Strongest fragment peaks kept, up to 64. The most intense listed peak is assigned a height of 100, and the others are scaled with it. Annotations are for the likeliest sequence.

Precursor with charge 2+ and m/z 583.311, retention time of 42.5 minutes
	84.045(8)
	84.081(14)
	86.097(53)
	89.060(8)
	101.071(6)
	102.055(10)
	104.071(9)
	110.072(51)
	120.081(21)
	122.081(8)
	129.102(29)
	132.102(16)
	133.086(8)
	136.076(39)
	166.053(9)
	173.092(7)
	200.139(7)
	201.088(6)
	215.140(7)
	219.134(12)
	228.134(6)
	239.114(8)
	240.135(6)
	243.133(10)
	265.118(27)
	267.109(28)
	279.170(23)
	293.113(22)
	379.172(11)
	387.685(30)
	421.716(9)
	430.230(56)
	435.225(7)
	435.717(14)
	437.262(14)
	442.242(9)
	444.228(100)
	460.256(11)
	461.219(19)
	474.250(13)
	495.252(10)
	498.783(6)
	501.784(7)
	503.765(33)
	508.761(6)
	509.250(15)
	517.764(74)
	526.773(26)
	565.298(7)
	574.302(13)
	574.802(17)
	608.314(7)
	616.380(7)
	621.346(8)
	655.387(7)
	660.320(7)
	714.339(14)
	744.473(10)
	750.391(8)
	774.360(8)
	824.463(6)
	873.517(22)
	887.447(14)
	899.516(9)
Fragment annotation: 132.102 y1, 279.170 y2, 899.516 y7, 267.109 b2, 660.320 b5, 774.360 b6, 387.685 b6++, 887.447 b7, 444.228 b7++, 517.764 b8++, 379.172 b6-NH3++, 435.225 b7-H2O++, 435.717 b7-NH3++, 508.761 b8-H2O++, 509.250 b8-NH3++, 239.114 a2, 574.302 precursor-H2O++, 200.139 NI-CO internal, 228.134 NI internal, 84.045 E-H2O immonium, 84.081 K-NH3 immonium, 86.097 L/I immonium, 101.071 Q immonium, 102.055 E immonium, 110.072 H immonium, 120.081 F immonium, 574.802 precursor-H2O++ 13C
Best match: HEKQHNIFL, 0.99
Elemental formula: C53H80N16O14
Intensity explained: 53%
Cleavages seen: 5 of 8
From protein: Kinesin-like protein KIF11 (KIF11, P52732)
Position in protein: 873-881
Taxon: Homo sapiens
Neutral mass: 1164.607 Da

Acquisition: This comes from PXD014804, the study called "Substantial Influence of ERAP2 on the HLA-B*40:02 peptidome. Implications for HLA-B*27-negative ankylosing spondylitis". Species of origin: Homo sapiens. Recorded for this sample: strain: HMy2.C1R transfected with HLA-B*40:02; material: B lymphoblastoid cells; extract: HLA class I-bound peptides (W6/32 immunoaffinity, acid elution). Which protease was used? None; the peptides were measured undigested. The instrument was Q Exactive, and the fragmentation method was HCD.